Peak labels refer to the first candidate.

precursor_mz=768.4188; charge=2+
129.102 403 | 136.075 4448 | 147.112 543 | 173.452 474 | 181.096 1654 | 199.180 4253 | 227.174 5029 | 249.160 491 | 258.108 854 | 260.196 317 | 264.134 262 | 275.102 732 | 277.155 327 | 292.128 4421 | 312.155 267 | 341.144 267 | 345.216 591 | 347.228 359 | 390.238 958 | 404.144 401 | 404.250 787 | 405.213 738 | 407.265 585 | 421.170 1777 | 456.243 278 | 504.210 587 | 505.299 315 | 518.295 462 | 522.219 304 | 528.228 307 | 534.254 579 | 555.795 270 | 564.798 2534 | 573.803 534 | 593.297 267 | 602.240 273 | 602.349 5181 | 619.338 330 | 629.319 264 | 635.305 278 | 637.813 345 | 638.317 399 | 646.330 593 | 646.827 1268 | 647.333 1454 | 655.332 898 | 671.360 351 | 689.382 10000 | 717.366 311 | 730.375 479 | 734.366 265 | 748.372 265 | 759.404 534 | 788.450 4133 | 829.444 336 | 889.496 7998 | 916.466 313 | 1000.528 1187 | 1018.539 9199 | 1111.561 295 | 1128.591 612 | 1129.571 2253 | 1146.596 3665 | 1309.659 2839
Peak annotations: 129.102 -> y1-H2O, 136.075 -> imm Y, 147.112 -> y1, 199.180 -> a2, 227.174 -> b2, 249.160 -> int LY-CO, 258.108 -> int QE, 260.196 -> y2, 264.134 -> int YQ-CO, 277.155 -> int LY, 292.128 -> int YQ, 347.228 -> y3, 390.238 -> b3, 404.250 -> y4, 405.213 -> int LYQ, 421.170 -> int YQE, 456.243 -> int PTGSI, 505.299 -> y5, 518.295 -> b4, 522.219 -> int YQET, 534.254 -> int LYQE, 564.798 -> y11-H2O++, 573.803 -> y11++, 602.349 -> y6, 646.330 -> y12-H2O++, 647.333 -> b5, 655.332 -> y12++, 689.382 -> y7, 730.375 -> b6-H2O, 788.450 -> y8, 829.444 -> b7-H2O, 889.496 -> y9, 1000.528 -> y10-H2O, 1018.539 -> y10, 1128.591 -> y11-H2O, 1129.571 -> y11-NH3, 1146.596 -> y11, 1309.659 -> y12
Proposed sequence: LLYQETVSPTGSIK (0.99)
Mods: none; Molecular formula: C69H114N16O23; Precursor error: -0.8 ppm; Protein: Respiratory-chain NADH dehydrogenase 51 Kd subunit (CLOSTASPAR_04869, C0D6H2); Order not shown by the fragments: none

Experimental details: Conditions of this sample: material: cell lysate; treatment: vehicle (DMSO); time: 4 h. Peptides were generated by digestion with trypsin. Measurements were performed with Orbitrap Fusion as the instrument.